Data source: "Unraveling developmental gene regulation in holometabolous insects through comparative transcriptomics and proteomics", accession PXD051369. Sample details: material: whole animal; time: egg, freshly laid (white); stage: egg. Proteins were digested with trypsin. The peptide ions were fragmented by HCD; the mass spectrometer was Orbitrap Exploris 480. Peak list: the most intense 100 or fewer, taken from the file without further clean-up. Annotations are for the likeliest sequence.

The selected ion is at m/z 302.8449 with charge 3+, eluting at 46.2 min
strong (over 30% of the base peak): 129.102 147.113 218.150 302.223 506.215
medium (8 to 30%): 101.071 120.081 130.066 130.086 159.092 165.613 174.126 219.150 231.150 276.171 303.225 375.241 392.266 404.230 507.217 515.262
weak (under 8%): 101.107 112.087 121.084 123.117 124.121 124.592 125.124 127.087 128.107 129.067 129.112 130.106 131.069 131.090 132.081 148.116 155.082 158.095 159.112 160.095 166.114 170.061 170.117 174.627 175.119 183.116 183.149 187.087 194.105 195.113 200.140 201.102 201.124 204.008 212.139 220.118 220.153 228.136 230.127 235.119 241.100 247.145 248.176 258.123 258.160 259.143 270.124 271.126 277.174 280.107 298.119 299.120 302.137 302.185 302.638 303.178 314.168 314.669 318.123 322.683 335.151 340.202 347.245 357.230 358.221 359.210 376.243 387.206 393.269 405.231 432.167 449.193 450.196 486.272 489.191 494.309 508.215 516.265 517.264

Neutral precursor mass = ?
905.513 Da = 3 × (m/z − 1.00728).

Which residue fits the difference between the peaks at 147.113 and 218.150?
Taking the difference yields 71.037, in agreement with alanine (A), residue mass 71.037.

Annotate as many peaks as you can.
y1+ +K = 147.11; y2+ +A = 218.15; y3+ +W = 404.23; b2+ +KF = 276.17; b3+ +V = 375.24; y1-H2O+ = 129.10; y1-NH3+ = 130.09; y2-H2O+ = 200.14; y2-NH3+ = 201.12; y3-NH3+ = 387.21; y3-NH3++ = 194.11; y4-NH3+ = 515.26; b2-H2O+ = 258.16; b2-NH3+ = 259.14; b3-H2O+ = 357.23; b4-NH3+ = 486.27; a1+ = 101.11; a2+ = 248.18; a3+ = 347.25; imm(Q) = 101.07; imm(F) = 120.08; imm(W) = 159.09; imm(F) iso1 = 121.08; y1-NH3+ iso1 = 131.09; y1+ iso1 = 148.12; imm(W) iso1 = 160.10; b2+ iso1 = 277.17; b3+ iso1 = 376.24; y3+ iso1 = 405.23; y4-NH3+ iso1 = 516.27; y4-NH3+ iso2 = 517.26

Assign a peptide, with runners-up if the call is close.
KFVQWAK
Conf.: 0.99

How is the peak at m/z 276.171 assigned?
m/z 276.171 represents b2+, namely the first 2 residues (KF), charge 1+.

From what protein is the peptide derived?
Heparanase (A0A8R1WL61), residues 111 to 117.

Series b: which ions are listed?
b2 and b3.